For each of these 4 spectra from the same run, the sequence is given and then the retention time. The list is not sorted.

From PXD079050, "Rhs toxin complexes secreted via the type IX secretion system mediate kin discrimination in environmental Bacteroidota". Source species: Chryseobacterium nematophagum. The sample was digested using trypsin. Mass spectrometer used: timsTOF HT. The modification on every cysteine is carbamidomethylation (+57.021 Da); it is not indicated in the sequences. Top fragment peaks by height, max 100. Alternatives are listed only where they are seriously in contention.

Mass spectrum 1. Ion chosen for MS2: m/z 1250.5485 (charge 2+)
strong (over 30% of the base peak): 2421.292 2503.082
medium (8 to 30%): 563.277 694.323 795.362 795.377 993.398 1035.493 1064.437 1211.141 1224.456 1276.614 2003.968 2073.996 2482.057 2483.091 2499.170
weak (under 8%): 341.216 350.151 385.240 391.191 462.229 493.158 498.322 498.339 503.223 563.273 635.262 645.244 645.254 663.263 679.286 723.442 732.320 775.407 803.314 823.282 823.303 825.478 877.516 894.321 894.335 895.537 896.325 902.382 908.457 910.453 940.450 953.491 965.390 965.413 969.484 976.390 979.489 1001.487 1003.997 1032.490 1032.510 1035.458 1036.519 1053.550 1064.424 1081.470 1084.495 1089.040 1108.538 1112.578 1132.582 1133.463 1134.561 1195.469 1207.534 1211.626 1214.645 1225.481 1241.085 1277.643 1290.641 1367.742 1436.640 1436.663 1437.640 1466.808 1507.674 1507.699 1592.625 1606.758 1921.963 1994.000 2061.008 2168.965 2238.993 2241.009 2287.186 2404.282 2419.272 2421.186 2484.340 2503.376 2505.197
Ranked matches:
  CTACGLCAVACPAEAITMTASER | 0.99
Peaks accounted for: 391.191: y3, 462.229: y4, 493.158: b4, 563.277: y5, 635.262: a6, 645.244: b6-H2O, 663.263: b6, 694.323: y6, 795.362: y7, 823.282: b7, 894.321: b8, 908.457: y8, 979.489: y9, 993.398: b9, 1064.437: b10, 1084.495: y20 2+, 1108.538: y10, 1224.456: b11, 1276.614: y12, 1436.640: y13, 1437.640: y13 isotope, 1507.699: y14, 1592.625: b15, 1606.758: y15, 2238.993: y21
Recorded at 47.2 min

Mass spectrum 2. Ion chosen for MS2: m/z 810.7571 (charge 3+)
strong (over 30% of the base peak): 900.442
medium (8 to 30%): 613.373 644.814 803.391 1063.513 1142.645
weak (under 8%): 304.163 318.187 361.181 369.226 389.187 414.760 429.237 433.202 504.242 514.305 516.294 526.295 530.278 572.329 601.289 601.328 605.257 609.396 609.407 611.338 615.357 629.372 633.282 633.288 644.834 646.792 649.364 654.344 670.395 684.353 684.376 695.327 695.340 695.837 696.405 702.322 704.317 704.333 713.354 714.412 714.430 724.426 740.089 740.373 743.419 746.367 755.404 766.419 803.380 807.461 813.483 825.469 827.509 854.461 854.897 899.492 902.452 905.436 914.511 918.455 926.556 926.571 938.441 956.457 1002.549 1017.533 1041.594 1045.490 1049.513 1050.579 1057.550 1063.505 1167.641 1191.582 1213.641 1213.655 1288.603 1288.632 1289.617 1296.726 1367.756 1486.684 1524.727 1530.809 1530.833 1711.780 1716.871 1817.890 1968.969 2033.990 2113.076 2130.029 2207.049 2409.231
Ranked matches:
  FGIPVVTLVDTPGAYPGLEAEER | 0.99
Peaks accounted for: 304.163: y2, 318.187: b3, 429.237: internal TLVD, 433.202: y3, 504.242: y4, 514.305: b5, 609.396: internal PVVTLV, 613.373: b6, 633.282: y5, 644.814: y12 2+, 695.340: y13 2+, 696.405: b7-H2O, 714.412: b7, 746.367: y6, 803.391: y7, 827.509: b8, 900.442: y8, 926.571: b9, 1041.594: b10, 1045.490: y9-H2O, 1063.505: y9, 1142.645: b11, 1191.582: y11, 1288.603: y12, 1289.617: y12 isotope, 1296.726: b13, 1367.756: b14, 1486.684: y14-H2O, 1530.809: b15, 1716.871: y16, 1817.890: y17, 2113.076: y20
Recorded at 61.0 min

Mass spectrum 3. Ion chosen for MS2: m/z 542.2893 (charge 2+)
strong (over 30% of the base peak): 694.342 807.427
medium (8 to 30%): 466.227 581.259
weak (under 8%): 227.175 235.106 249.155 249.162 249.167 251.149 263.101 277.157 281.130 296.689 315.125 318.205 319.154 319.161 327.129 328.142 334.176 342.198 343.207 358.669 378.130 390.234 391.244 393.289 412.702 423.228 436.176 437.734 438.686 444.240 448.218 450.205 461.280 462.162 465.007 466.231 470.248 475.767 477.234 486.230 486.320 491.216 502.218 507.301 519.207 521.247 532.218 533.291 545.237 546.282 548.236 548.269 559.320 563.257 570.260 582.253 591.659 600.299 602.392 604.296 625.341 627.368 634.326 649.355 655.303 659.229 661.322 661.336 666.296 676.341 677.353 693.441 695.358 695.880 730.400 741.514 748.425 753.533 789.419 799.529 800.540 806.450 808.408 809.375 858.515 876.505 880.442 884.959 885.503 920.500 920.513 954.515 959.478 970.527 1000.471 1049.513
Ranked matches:
  YILIDFDGK | 0.99
Peaks accounted for: 227.175: internal IL, 249.162: a2, 263.101: internal DF, 277.157: b2, 319.161: y3, 378.130: internal DFD, 390.234: b3, 448.218: y4-H2O, 466.231: y4, 491.216: internal IDFD, 533.291: precursor-H2O 2+, 581.259: y5, 676.341: y6-H2O, 694.342: y6, 789.419: y7-H2O, 807.427: y7, 880.442: b7, 920.513: y8
Recorded at 46.8 min

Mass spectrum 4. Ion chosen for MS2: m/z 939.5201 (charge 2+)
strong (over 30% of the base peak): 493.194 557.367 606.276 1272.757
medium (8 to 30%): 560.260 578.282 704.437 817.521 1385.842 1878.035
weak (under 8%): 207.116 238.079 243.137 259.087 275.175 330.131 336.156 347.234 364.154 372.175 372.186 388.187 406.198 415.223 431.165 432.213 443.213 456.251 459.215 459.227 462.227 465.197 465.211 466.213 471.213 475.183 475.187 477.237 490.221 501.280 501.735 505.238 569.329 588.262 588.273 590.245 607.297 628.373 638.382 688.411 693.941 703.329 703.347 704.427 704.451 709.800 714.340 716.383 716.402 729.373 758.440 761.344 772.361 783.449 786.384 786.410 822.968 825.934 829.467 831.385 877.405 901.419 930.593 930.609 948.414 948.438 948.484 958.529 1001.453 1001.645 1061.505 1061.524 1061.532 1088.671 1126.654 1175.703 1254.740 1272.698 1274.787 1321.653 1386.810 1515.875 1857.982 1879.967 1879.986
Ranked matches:
  YAEELPSSALLFPLSLK | 0.99
Peaks accounted for: 207.116: a2, 243.137: internal EL, 330.131: internal AEE, 336.156: a3, 347.234: y3, 364.154: b3, 372.175: internal EEL, 443.213: internal AEEL, 465.197: a4, 475.183: b4-H2O, 493.194: b4, 557.367: y5, 569.329: internal PSSALL, 578.282: a5, 588.262: b5-H2O, 606.276: b5, 628.373: y12-NH3 2+, 703.329: b6, 704.437: y6, 772.361: b7-H2O, 817.521: y7, 877.405: b8, 930.609: y8, 948.438: b9, 1001.645: y9, 1061.524: b10, 1088.671: y10, 1175.703: y11, 1254.740: y12-H2O, 1272.757: y12, 1321.653: b12, 1385.842: y13, 1878.035: precursor
Recorded at 63.6 min